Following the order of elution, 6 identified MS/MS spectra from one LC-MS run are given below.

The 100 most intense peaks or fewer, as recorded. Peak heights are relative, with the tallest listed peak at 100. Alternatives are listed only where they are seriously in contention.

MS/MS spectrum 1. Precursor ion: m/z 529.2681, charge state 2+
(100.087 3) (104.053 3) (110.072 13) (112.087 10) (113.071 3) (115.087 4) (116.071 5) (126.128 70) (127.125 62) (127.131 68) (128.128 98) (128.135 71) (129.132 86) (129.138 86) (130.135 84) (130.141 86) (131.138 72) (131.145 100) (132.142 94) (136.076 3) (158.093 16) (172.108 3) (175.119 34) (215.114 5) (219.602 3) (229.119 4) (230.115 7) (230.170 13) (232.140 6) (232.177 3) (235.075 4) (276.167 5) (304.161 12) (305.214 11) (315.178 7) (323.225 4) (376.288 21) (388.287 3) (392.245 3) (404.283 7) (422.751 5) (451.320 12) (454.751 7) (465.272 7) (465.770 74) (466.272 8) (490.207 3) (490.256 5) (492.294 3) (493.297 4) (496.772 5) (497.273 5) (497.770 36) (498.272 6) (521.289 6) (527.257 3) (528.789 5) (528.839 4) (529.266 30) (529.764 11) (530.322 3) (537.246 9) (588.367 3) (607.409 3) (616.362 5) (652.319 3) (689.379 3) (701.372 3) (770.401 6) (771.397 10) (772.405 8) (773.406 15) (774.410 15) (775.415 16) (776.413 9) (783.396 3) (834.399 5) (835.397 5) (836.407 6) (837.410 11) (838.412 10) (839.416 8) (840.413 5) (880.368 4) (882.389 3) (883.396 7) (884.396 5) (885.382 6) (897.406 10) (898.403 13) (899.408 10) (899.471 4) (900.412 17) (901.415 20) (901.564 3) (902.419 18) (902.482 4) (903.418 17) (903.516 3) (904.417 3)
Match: [+304.2071]-SEMSSGR (firm)
Calculated monoisotopic mass: 1056.5194 Da | Matched intensity: 65% | Residues the ladder does not order: M3-S5
Fragment matches: Imm-M 104.053, Imm-R-NH3 112.087, reporter 126.128, reporter 127.125, reporter 127.131, reporter 128.128, reporter 128.135, reporter 129.132, reporter 129.138, reporter 130.135, reporter 130.141, reporter 131.138, reporter 131.145, reporter 132.142, y1-NH3 158.093, y1 175.119, y2-NH3 215.114, y2 232.140, whole tag 305.214, b1 392.245, a2 493.297, b2 521.289, prec 2+ 529.266, prec 2+ isotope 529.764, y5 537.246

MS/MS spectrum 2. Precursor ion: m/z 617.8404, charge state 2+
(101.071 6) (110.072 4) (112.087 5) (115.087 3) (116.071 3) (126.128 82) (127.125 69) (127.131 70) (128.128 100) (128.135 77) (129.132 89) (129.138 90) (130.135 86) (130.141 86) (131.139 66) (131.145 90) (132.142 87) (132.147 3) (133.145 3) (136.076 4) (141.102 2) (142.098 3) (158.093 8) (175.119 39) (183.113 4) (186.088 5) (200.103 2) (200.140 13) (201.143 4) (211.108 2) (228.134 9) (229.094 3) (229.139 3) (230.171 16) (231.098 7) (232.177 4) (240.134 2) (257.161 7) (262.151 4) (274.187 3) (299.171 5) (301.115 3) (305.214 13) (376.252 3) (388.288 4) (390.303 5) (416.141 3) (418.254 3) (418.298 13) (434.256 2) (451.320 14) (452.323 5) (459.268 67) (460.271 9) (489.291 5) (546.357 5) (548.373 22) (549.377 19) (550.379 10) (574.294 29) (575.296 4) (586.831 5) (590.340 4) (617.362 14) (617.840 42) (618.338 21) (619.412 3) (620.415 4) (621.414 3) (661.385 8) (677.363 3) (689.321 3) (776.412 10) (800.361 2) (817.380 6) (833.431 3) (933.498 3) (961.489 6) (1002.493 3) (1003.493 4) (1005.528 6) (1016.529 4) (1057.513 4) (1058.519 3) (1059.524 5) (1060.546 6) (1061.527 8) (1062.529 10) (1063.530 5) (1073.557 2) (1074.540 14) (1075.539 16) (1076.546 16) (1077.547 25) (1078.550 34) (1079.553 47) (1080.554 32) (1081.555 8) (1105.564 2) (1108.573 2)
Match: [+304.2071]-IQDDGQVR (firm)
Calculated monoisotopic mass: 1233.6638 Da | Matched intensity: 73% | Residues the ladder does not order: none
Fragment matches: Imm-Q 101.071, Imm-R-NH3 112.087, reporter 126.128, reporter 127.125, reporter 127.131, reporter 128.128, reporter 128.135, reporter 129.132, reporter 129.138, reporter 130.135, reporter 130.141, reporter 131.139, reporter 131.145, reporter 132.142, reporter 132.147, reporter 133.145, y1-NH3 158.093, y1 175.119, y2-NH3 257.161, y2 274.187, int DGQ 301.115, whole tag 305.214, a1 390.303, int QDDG 416.141, b1 418.298, y4 459.268, y4 isotope 460.271, b2 546.357, y5 574.294, y5 isotope 575.296, prec 2+ 617.840, prec 2+ isotope 618.338, b3 661.385, y6 689.321, b4 776.412, y7-NH3 800.361, y7 817.380, b5 833.431, a6 933.498, b6 961.489

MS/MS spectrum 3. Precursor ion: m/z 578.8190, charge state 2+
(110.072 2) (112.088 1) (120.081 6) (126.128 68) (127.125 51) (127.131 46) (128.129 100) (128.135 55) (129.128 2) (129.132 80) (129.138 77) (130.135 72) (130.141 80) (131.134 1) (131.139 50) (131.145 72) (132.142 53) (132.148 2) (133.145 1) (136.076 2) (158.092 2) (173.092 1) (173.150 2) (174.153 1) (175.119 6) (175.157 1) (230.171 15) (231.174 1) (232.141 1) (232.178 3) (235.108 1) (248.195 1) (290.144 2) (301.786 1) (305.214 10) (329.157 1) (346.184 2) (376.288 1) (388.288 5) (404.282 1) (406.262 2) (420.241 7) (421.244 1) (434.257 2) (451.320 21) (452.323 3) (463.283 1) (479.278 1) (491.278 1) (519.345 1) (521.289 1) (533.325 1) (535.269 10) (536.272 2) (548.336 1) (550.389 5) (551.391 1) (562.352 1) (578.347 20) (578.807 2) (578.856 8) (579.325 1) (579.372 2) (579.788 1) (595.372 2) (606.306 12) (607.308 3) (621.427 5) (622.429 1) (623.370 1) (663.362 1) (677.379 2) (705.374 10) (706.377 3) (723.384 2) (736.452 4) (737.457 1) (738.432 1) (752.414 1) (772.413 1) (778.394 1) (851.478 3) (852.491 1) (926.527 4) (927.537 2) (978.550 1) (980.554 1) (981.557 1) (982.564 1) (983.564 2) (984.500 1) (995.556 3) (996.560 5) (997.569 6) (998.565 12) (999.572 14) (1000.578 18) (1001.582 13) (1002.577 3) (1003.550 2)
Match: [+304.2071]-TIYENGR (good)
Calculated monoisotopic mass: 1155.6209 Da | Matched intensity: 75% | Residues the ladder does not order: Y3-E4
Fragment matches: Imm-R-NH3 112.088, reporter 126.128, reporter 127.125, reporter 127.131, reporter 128.129, reporter 128.135, reporter 129.128, reporter 129.132, reporter 129.138, reporter 130.135, reporter 130.141, reporter 131.134, reporter 131.139, reporter 131.145, reporter 132.142, reporter 132.148, reporter 133.145, Imm-Y 136.076, y1-NH3 158.092, y1 175.119, y2 232.141, whole tag 305.214, y3-NH3 329.157, y3 346.184, b1 406.262, b2 519.345

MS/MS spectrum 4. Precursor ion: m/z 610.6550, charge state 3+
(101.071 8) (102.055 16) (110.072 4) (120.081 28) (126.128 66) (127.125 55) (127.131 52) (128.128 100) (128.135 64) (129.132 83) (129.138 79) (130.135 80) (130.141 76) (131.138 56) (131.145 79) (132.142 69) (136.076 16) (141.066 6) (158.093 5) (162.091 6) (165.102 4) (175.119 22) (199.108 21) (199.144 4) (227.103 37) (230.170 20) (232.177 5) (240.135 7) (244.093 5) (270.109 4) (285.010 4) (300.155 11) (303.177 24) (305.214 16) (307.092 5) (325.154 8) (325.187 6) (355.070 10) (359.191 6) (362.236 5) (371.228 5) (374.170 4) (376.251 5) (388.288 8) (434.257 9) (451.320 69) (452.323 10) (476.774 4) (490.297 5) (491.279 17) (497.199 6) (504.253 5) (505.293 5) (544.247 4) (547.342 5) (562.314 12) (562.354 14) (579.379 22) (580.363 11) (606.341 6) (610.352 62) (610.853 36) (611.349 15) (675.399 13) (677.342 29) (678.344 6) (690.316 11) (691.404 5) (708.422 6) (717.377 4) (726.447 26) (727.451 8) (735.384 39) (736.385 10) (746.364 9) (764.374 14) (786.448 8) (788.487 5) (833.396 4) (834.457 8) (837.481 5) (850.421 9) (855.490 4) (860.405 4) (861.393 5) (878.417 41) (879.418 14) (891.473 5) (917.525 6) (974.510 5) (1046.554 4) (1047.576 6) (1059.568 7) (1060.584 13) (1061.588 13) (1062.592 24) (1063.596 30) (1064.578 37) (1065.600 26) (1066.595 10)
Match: [+304.2071]-GEADSNPEFQK[+304.2071] (firm)
Calculated monoisotopic mass: 1828.9452 Da | Matched intensity: 63% | Residues the ladder does not order: none
Fragment matches: Imm-Q 101.071, Imm-E 102.055, Imm-F 120.081, reporter 126.128, reporter 127.125, reporter 127.131, reporter 128.128, reporter 128.135, reporter 129.132, reporter 129.138, reporter 130.135, reporter 130.141, reporter 131.138, reporter 131.145, reporter 132.142, whole tag 305.214, b1 362.236, int PEF 374.170, y1 451.320, y1 isotope 452.323, y5 2+ 476.774, b2 491.279, b3 562.314, y2-NH3 562.354, y2 579.379, b4 677.342, b4 isotope 678.344, y3 726.447, y3 isotope 727.451, b5-H2O 746.364, b5 764.374, y4-H2O 837.481, a6 850.421, y4 855.490, b6-H2O 860.405, b6-NH3 861.393, b6 878.417, b6 isotope 879.418

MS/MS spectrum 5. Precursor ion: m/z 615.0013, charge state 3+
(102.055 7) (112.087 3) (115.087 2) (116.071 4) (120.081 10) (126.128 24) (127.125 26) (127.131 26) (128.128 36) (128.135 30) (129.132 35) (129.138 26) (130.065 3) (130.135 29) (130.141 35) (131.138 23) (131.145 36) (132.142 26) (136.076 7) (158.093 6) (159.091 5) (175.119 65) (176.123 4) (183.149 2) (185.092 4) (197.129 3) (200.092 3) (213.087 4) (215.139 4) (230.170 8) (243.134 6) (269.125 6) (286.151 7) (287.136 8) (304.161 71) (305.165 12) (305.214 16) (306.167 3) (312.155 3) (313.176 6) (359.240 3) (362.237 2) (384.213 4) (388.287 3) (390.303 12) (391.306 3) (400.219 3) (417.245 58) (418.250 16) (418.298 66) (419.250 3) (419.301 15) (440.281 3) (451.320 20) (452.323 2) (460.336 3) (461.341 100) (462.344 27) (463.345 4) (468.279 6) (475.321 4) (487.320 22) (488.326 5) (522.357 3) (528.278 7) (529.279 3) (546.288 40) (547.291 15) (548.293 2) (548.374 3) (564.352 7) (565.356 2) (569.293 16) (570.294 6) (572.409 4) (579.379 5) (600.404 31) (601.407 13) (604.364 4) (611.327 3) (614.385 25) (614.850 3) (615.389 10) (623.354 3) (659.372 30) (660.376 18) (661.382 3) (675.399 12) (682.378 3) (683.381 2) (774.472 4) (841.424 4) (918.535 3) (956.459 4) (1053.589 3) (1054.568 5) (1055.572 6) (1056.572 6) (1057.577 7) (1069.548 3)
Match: [+304.2071]-GLEAVLDTEHDAIR (good)
Calculated monoisotopic mass: 1841.9808 Da | Matched intensity: 37% | Residues the ladder does not order: T8-E9, H10-D11, A12-I13
Fragment matches: Imm-E 102.055, Imm-R-NH3 112.087, reporter 126.128, reporter 127.125, reporter 127.131, reporter 128.128, reporter 128.135, reporter 129.132, reporter 129.138, reporter 130.135, reporter 130.141, reporter 131.138, reporter 131.145, reporter 132.142, y1-NH3 158.093, y1 175.119, y1 isotope 176.123, whole tag 305.214, y3 359.240, b1 362.237, b2 475.321, b3 604.364, y5 611.327, b4 675.399, b5 774.472, y7 841.424, y8 956.459

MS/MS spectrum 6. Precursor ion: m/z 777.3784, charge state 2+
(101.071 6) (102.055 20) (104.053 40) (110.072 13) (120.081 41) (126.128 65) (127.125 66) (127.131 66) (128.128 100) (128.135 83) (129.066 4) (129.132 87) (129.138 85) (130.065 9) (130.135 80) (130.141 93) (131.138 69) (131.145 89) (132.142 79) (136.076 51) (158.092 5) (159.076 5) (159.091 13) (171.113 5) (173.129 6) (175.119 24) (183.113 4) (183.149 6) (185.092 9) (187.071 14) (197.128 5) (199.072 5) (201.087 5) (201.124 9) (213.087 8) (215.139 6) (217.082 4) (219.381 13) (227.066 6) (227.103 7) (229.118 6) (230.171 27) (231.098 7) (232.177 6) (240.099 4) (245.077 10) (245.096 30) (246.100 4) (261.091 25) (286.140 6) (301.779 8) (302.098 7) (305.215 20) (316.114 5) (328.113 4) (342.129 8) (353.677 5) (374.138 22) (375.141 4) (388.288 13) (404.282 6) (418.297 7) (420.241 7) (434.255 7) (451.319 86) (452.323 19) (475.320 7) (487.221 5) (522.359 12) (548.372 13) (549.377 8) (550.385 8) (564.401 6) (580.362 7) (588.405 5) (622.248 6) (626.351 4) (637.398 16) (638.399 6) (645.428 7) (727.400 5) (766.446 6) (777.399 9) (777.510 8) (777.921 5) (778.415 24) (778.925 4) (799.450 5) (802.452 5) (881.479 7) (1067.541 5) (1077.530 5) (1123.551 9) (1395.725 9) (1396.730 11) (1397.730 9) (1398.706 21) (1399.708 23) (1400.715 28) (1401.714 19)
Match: [+42.0106]-AMEIGEDEWK[+304.2071] (firm)
Calculated monoisotopic mass: 1552.7404 Da | Matched intensity: 64% | Residues the ladder does not order: A1-M2, G5-E6
Fragment matches: Imm-E 102.055, Imm-M 104.053, reporter 126.128, reporter 127.125, reporter 127.131, reporter 128.128, reporter 128.135, reporter 129.132, reporter 129.138, reporter 130.135, reporter 130.141, reporter 131.138, reporter 131.145, reporter 132.142, Imm-W 159.091, b2 245.096, b2 isotope 246.100, int GED 302.098, whole tag 305.215, b3 374.138, b3 isotope 375.141, y1 451.319, y1 isotope 452.323, b4 487.221, y2 637.398, y2 isotope 638.399, y3 766.446, y4 881.479, y6 1067.541

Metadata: The sample analysed here came from Arabidopsis thaliana. Recorded for this sample: material: seedlings; medium: MS solid medium. Digestion: trypsin. Spectra from Q Exactive HF, fragmentation method HCD.